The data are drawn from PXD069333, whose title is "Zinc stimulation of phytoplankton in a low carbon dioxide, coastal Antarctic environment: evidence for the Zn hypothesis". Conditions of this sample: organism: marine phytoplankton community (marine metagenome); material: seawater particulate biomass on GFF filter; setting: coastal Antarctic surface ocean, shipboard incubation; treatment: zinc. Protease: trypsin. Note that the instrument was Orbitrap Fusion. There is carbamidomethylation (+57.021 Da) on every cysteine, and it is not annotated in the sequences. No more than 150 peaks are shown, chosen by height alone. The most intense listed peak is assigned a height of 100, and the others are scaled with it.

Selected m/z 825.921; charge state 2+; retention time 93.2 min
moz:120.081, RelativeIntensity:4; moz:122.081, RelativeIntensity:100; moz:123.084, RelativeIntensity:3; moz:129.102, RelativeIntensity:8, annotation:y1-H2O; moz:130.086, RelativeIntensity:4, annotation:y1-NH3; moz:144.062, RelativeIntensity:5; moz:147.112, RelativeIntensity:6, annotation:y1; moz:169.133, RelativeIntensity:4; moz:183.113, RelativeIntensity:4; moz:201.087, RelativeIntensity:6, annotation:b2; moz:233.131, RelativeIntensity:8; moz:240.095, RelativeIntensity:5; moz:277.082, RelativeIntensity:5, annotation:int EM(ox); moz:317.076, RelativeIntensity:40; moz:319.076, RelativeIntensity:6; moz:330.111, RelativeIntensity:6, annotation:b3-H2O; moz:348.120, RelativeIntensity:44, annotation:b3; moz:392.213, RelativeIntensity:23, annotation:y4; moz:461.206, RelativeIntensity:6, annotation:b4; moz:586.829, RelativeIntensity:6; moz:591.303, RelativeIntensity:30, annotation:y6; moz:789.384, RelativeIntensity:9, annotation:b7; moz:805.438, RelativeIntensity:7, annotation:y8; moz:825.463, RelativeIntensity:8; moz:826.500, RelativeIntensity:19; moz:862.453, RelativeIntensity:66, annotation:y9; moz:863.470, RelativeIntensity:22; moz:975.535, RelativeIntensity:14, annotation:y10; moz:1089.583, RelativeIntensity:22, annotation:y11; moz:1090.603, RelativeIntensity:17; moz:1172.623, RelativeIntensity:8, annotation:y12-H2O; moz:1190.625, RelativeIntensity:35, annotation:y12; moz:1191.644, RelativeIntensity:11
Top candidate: AEM(ox)ITNLGTIAQSGTK
Probability correct: 99%
PTMs: oxidation on M3 | Formula: C68H119N19O26S | Calculated monoisotopic mass: 1649.8294 Da | Matched intensity: 53% | Backbone bonds with an ion: 10 of 15 | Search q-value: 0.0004